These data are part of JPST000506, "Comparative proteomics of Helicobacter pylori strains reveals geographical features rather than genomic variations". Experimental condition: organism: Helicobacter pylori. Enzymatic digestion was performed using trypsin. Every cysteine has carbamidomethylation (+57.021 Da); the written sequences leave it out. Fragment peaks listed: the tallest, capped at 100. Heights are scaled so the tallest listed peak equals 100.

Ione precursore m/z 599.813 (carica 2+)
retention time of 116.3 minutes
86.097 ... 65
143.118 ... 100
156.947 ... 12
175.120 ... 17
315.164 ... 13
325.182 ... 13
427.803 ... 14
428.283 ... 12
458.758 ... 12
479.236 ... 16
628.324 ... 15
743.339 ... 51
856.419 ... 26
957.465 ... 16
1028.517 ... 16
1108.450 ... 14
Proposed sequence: GIATLDNTTHR (confidence 0.99)
Mods: none
Chemical formula: C49H83N17O18
Share of listed intensity explained: 81%
Bonds covered: 6 of 10
Neutral mass: 1197.611 Da
Peak labels:
143.118,a(2)
86.097,L/I immonium
743.339,y(6)
856.419,y(7)
175.120,y(1)
1028.517,y(9)
957.465,y(8)
479.236,y(8)^2
628.324,y(5)
325.182,b(4)-H2O